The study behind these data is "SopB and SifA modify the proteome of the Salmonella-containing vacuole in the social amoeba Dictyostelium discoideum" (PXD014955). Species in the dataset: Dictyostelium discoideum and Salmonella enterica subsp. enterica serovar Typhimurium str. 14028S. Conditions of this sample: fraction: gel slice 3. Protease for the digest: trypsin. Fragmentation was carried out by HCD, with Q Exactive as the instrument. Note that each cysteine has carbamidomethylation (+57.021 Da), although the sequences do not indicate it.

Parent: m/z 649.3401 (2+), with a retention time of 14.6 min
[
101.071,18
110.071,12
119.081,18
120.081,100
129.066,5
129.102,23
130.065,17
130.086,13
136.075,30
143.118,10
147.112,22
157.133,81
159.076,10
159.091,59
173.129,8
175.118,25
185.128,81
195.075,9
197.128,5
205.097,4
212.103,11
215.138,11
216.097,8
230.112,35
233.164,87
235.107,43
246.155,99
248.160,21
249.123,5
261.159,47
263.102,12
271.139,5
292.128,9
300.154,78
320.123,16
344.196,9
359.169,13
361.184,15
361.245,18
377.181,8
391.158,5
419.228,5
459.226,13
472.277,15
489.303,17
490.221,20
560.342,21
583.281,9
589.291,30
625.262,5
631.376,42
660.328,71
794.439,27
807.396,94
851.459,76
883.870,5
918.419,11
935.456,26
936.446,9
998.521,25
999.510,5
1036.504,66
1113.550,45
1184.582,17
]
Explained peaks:
147.11: y1 +K
248.16: y2 +T
361.25: y3 +L
489.30: y4 +Q
560.34: y5 +A
631.38: y6 +A
794.44: y7 +Y
851.46: y8 +G
998.52: y9 +F
1113.55: y10 +D
1184.58: y11 +A
185.13: b2 +LA
300.15: b3 +D
129.10: y1-H2O
130.09: y1-NH3
472.28: y4-NH3
157.13: a2
197.13: int LT-H2O
205.10: int FG
215.14: int LT
235.11: int YA
263.10: int DF
271.14: int AAQ
292.13: int GYA
320.12: int DFG
391.16: int ADFG
101.07: imm. Q
120.08: imm. F
136.08: imm. Y
Peptide: LADFGYAAQLTK, near certain, 99%
Modified residues: none; Elemental formula: C60H92N14O18; Mass error: -4.4 ppm; Intensity explained: 50%; Bonds covered: 11 of 11; From protein: Serine/threonine-protein kinase pakB (pakB, Q869N2); Location: 707-718; Protein's organism: Dictyostelium discoideum; Neutral mass: 1296.666 Da; Order taken from the database: none